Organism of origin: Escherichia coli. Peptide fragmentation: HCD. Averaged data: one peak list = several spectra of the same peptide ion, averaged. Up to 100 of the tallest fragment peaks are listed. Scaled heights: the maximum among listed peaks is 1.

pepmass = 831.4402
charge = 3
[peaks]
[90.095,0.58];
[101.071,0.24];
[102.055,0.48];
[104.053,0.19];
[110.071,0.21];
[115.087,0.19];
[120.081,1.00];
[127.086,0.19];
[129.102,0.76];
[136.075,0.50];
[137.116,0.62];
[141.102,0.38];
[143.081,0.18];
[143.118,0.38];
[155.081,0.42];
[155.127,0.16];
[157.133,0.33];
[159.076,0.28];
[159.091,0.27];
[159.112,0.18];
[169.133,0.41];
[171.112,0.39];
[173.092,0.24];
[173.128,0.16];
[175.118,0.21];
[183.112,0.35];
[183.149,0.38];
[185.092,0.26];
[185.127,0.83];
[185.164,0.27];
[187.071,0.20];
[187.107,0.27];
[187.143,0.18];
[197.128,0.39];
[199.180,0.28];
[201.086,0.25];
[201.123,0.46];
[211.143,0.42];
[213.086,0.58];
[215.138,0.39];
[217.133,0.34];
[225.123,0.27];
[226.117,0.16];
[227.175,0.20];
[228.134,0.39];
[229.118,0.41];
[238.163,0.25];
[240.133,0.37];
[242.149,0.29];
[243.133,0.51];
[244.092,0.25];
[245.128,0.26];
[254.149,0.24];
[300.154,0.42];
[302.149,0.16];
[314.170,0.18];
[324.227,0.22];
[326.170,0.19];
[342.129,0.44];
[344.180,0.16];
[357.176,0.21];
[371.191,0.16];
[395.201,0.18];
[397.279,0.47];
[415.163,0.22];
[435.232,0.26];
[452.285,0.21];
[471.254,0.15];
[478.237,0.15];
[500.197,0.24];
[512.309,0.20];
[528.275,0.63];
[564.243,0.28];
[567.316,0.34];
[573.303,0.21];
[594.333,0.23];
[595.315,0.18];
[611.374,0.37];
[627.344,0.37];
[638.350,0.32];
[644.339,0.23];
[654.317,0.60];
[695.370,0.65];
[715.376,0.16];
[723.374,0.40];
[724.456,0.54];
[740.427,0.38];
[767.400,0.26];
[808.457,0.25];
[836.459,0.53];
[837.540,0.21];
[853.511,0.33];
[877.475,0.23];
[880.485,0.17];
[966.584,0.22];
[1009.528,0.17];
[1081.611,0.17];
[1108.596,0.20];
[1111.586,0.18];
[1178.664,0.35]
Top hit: LNIGNPAPFGFDAPDEILVDVIR[Label:13C(6)15N(4)], high
Modified residues: a heavy SILAC label on R23
Chemical formula: C108[13C]6H176N24[15N]4O34
Share of listed intensity explained: 16%
Cleavages seen: 10 of 22
Protein match: Glutamate-pyruvate aminotransferase AlaA (alaA, P0A959)
Residues: 38-60
Protein's organism: Escherichia coli
Peak identities: y(1) (185.127) | y(3) (397.279) | y(4) (512.309) | y(5) (611.374) | y(6) (724.456) | y(7) (837.540) | y(8) (966.584) | y(9) (1081.611) | y(10) (1178.664) | b(2) (228.134) | Imm-E (102.055) | Imm-F (120.081)